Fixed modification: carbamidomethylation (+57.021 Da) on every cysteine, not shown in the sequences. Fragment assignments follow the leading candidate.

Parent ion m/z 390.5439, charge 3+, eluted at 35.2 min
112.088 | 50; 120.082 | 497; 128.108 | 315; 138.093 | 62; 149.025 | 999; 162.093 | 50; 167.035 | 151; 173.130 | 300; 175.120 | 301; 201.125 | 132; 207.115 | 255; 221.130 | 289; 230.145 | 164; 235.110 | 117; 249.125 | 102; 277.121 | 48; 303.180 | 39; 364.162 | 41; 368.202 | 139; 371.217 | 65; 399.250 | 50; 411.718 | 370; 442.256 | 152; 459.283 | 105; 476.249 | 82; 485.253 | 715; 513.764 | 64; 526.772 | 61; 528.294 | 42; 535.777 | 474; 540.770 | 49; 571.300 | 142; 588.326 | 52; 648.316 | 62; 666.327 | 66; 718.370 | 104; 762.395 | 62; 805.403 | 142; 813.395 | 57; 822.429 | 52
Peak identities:
175.120 → y1
459.283 → y4
230.145 → y4^2
588.326 → y5
368.202 → y6^2
822.429 → y7
411.718 → y7^2
485.253 → y8^2
535.777 → y9^2
201.125 → b2
371.217 → y3-NH3
442.256 → y4-NH3
571.300 → y5-NH3
718.370 → y6-NH3
805.403 → y7-NH3
476.249 → y8-H2O^2
526.772 → y9-H2O^2
173.130 → a2
207.115 → internal-FS-CO
221.130 → internal-TF-CO
235.110 → internal-FS
249.125 → internal-TF
277.121 → internal-FE
112.088 → Imm-R-NH3
120.082 → Imm-F
Proposed sequence: VTFSFEAGRR - 0.99
Calculated mass: 1168.5989 Da; Error: +9.4 ppm; Protein match: Docking protein 2 (DOK2, O60496); Order not shown by the fragments: A7-R9

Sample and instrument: Sample source (organism): Homo sapiens. The proteins had been digested by trypsin. The data were collected using HCD fragmentation.